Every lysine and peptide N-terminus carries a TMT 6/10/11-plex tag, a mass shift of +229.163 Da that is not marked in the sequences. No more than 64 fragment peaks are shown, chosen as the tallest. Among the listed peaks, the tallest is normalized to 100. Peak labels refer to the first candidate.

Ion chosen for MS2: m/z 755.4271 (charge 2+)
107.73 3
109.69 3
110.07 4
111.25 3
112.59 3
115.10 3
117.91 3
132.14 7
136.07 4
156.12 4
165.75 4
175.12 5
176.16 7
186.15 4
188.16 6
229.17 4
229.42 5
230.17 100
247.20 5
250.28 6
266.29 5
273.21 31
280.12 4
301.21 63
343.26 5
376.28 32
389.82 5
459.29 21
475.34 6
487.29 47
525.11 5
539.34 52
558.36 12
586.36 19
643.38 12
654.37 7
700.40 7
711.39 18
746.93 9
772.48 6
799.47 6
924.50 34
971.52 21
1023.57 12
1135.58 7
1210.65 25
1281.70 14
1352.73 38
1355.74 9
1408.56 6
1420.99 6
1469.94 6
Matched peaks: Imm-Y 136.07, tag ion 230.17, a1 273.21, b1 301.21, y1 376.28, a2 459.29, b2 487.29, y2 539.34, a3 558.36, b3 586.36, b4 643.38, y3 654.37, b5 700.40, y4 711.39, parent-NH3^2+ 746.93, b6 799.47, y7 924.50, b8 971.52, y8 1023.57
Top hit: AWVGGVGDYK (99%)
Modified residues: only the fixed ones
Elemental formula: C65[13C]8H110N14[15N]2O18
Calculated monoisotopic mass: 1508.8393 Da
Precursor mass error: +0.2 ppm
Intensity explained: 69%
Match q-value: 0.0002
Neutral mass: 1508.840 Da

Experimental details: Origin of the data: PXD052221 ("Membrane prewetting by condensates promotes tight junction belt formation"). Source species: Canis lupus familiaris. Sample conditions: strain: MDCK-II. enzyme=trypsin. Run on Orbitrap Fusion Lumos.